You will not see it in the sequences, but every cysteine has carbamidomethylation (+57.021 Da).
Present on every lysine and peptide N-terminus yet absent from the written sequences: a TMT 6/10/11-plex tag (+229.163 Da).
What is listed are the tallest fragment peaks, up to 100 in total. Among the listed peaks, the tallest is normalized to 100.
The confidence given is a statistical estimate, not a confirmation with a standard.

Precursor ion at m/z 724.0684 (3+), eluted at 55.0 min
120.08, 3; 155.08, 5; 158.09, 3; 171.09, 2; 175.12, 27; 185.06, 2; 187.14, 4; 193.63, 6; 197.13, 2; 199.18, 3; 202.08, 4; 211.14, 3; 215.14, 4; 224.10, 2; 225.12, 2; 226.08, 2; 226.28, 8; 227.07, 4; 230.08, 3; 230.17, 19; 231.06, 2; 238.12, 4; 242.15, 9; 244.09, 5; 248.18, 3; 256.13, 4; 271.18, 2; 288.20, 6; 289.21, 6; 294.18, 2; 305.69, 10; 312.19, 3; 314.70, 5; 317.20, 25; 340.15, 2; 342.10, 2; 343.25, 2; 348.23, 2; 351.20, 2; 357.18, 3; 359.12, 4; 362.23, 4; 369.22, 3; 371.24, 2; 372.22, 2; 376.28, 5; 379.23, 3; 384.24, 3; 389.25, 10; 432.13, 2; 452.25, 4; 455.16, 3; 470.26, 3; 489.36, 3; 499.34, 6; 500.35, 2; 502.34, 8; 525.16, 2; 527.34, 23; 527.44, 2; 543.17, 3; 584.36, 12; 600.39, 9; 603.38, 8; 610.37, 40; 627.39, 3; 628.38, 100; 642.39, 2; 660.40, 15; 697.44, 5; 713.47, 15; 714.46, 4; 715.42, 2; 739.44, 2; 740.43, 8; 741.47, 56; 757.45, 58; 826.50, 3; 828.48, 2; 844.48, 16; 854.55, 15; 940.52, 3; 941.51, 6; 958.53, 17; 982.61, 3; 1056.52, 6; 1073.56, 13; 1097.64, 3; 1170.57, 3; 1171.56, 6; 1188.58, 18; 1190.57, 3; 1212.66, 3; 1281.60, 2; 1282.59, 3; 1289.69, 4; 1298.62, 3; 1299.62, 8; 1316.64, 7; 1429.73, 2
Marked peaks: {"175.12": "y_1", "288.20": "y_2", "389.25": "y_3", "502.34": "y_4", "603.38": "y_5", "660.40": "y_6", "757.45": "y_7", "379.23": "y_7++", "844.48": "y_8", "958.53": "y_9", "1073.56": "y_10", "1188.58": "y_11", "1316.64": "y_12", "1429.73": "y_13", "317.20": "b_1", "527.34": "b_3", "628.38": "b_4", "741.47": "b_5", "854.55": "b_6", "982.61": "b_7", "1097.64": "b_8", "1212.66": "b_9", "158.09": "y_1-NH3", "271.18": "y_2-NH3", "371.24": "y_3-H2O", "372.22": "y_3-NH3", "642.39": "y_6-H2O", "739.44": "y_7-H2O", "740.43": "y_7-NH3", "940.52": "y_9-H2O", "941.51": "y_9-NH3", "1056.52": "y_10-NH3", "1170.57": "y_11-H2O", "1171.56": "y_11-NH3", "1298.62": "y_12-H2O", "1299.62": "y_12-NH3", "610.37": "b_4-H2O", "289.21": "a_1", "499.34": "a_3", "600.39": "a_4", "713.47": "a_5", "155.08": "internal-PG", "187.14": "internal-LT-CO", "197.13": "internal-LT-H2O", "202.08": "internal-NS", "211.14": "internal-PL", "215.14": "internal-LT", "230.08": "internal-DN", "231.06": "internal-DD", "238.12": "internal-PGT-H2O", "242.15": "internal-LQ", "244.09": "internal-QD", "256.13": "internal-PGT", "294.18": "internal-PLT-H2O", "312.19": "internal-PLT", "357.18": "internal-LQD", "359.12": "internal-QDD", "369.22": "internal-PGTL", "432.13": "internal-DDNS", "470.26": "internal-ILQD", "230.17": "whole tag"}
Rank 1: SPLTILQDDNSPGTLTLR
Match probability: 99%
Mods: only the fixed ones; Elemental formula: C91[13C]4H161N24[15N]O32; Mass error: -0.5 ppm; Intensity explained: 83%; Backbone bonds with an ion: 16 of 17; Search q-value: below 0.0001; Taxon: Homo sapiens; Measured neutral mass: 2169.183 Da; Residues the ladder does not order: P2-L3

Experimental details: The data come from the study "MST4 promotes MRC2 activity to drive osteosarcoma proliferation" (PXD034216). The sample comes from Homo sapiens. Conditions of this sample: strain: SaOS-2; material: osteosarcoma cells; tmt mix: MST4 overexpression and empty vector control, three replicates each. The digesting enzyme was trypsin. The instrument was Orbitrap Fusion, and the fragmentation method was HCD.